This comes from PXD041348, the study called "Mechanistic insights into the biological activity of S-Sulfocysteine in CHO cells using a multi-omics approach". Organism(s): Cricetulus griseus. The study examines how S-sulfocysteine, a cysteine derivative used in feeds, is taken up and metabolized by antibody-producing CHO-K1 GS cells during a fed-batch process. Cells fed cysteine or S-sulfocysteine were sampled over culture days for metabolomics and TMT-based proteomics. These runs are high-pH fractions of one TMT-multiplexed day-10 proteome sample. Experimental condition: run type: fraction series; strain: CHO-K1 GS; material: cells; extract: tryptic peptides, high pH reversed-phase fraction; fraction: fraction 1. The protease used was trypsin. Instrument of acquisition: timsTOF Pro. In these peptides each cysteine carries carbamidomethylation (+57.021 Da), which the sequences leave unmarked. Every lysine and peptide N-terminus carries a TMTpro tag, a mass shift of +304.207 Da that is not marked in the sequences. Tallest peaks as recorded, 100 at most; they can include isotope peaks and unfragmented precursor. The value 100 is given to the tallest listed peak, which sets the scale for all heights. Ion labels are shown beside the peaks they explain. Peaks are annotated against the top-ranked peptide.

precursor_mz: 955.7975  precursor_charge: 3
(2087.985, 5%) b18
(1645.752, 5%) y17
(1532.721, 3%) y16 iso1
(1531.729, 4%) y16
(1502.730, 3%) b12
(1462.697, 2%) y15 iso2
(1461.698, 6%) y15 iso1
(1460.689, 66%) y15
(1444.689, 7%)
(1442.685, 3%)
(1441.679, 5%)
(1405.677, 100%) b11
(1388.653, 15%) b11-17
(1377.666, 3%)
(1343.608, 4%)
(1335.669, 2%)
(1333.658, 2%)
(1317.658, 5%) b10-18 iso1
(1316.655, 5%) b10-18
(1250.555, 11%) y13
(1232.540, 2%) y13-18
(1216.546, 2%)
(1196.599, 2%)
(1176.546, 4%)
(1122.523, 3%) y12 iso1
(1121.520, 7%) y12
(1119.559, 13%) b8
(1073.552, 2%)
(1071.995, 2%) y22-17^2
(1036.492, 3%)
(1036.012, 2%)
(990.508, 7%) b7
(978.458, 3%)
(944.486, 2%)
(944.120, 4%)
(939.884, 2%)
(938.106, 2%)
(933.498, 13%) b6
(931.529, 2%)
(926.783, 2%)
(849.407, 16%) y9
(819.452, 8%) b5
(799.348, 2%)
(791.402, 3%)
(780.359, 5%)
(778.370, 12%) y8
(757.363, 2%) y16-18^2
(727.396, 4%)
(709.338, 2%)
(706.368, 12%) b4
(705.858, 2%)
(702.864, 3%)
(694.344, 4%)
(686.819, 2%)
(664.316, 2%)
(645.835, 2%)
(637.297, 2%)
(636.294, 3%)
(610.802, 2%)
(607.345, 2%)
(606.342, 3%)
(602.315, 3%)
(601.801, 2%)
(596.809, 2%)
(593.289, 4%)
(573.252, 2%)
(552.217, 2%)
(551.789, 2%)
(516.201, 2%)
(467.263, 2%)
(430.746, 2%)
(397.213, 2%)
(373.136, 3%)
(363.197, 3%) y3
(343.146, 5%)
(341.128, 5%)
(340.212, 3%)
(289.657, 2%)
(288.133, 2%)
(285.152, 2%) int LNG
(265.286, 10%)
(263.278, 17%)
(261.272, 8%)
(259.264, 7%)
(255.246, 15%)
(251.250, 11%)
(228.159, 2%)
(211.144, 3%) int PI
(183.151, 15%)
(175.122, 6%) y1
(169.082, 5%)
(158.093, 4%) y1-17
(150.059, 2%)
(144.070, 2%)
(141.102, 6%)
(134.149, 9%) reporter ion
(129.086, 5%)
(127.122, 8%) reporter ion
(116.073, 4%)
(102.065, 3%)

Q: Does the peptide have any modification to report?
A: None.

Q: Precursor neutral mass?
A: The value is 2864.371 Da, the product of (m/z − 1.00728) and 3.

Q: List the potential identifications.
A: SEGQLNGETNAPIEGSQAGDTAASTR
Match probability: 99%

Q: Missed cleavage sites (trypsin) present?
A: None.

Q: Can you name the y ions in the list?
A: y1, y3, y8, y9, y12, y13, y15, y16 and y17.

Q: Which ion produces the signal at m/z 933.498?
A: m/z: 933.498 | Ion: b6 | Description: the first 6 residues (SEGQLN), charge 1+

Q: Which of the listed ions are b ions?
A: b4, b5, b6, b7, b8, b11, b12 and b18.